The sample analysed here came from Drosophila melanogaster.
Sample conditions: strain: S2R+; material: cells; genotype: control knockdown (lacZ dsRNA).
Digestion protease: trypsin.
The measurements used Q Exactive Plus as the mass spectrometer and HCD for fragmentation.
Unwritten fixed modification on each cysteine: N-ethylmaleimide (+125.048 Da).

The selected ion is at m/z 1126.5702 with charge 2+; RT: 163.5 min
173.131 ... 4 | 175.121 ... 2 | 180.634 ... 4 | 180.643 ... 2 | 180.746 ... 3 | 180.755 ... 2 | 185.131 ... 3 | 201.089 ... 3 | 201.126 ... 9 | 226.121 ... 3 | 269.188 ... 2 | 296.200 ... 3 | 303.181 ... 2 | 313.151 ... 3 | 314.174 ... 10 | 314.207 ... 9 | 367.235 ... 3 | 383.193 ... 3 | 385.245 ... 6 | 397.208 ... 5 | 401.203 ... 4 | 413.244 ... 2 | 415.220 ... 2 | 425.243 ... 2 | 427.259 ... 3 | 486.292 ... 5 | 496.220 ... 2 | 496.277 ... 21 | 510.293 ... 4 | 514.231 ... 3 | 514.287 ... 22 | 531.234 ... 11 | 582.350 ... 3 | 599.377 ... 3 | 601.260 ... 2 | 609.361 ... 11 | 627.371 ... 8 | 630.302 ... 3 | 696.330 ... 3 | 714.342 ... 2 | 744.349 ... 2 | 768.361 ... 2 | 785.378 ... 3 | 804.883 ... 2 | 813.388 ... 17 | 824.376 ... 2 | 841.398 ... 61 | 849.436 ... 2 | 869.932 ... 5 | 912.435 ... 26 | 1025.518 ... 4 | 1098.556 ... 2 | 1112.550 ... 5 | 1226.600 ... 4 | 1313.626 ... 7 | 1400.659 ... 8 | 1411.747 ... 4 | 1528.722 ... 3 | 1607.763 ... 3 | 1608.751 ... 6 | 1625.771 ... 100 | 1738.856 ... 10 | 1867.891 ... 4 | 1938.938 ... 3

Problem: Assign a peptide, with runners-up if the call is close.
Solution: TVIAELPQSSNSLAPNVCQR
Confidence in the match: 0.99

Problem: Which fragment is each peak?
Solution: 173.13 a2+, 175.12 y1+, 201.13 b2+, 296.20 b3-H2O+, 303.18 y2+, 313.15 internal-PQS, 314.21 b3+, 367.24 b4-H2O+, 385.25 b4+, 486.29 a5+, 496.28 b5-H2O+, 514.29 b5+, 531.23 y3+, 599.38 a6+, 601.26 internal-PQSSNS, 609.36 b6-H2O+, 627.37 b6+, 630.30 y4+, 744.35 y5+, 804.88 y14-NH3++, 813.39 y14++, 824.38 y6-NH3+, 841.40 y6+, 869.93 y15++, 912.44 y7+, 1025.52 y8+, 1112.55 y9+, 1226.60 y10+, 1313.63 y11+, 1400.66 y12+, 1411.75 b14+, 1528.72 y13+, 1607.76 y14-H2O+, 1608.75 y14-NH3+, 1625.77 y14+, 1738.86 y15+, 1867.89 y16+, 1938.94 y17+

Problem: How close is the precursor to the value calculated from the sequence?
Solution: Calculation gives m/z 1126.5706, hence an error of -0.4 ppm.

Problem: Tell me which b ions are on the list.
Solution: b2, b3, b4, b5, b6 and b14.

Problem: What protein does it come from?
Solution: Cullin-associated NEDD8-dissociated protein 1 (Cand1, Q9VKY2), residues 113 to 132.